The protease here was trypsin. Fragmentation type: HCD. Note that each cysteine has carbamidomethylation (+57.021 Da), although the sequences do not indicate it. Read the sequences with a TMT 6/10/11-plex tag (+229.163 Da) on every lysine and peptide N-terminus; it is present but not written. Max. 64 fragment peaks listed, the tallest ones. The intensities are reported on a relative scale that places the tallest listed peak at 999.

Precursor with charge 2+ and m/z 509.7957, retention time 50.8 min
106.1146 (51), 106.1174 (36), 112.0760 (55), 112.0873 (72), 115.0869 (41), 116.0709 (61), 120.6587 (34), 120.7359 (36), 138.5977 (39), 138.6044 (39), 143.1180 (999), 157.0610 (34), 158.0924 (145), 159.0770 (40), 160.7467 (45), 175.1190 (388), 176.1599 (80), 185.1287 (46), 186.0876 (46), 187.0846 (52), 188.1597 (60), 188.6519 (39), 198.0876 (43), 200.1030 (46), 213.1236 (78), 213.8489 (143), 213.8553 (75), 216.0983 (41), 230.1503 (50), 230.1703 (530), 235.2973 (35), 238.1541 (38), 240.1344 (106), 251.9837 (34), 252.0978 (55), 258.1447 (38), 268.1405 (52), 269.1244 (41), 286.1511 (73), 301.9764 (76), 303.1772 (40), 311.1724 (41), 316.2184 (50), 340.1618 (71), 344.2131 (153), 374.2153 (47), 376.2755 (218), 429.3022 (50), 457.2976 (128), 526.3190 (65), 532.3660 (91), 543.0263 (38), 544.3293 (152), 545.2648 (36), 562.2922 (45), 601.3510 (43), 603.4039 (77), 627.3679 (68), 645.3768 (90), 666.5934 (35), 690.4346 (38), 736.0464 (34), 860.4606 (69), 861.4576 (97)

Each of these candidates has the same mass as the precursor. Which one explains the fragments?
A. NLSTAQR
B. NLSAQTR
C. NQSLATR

Select A (NLSTAQR). The counts of b and y ions that match are 8 for A, 5 for B and 2 for C.

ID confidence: firm, 99%
Identified fragments: 112.0873 [imm R-NH3], 158.0924 [y1-NH3], 175.1190 [y1], 230.1703 [whole tag], 286.1511 [y2-NH3], 303.1772 [y2], 316.2184 [a1], 344.2131 [b1], 374.2153 [y3], 429.3022 [a2], 457.2976 [b2], 526.3190 [b3-H2O], 544.3293 [b3], 545.2648 [y5-NH3], 562.2922 [y5], 627.3679 [b4-H2O], 645.3768 [b4]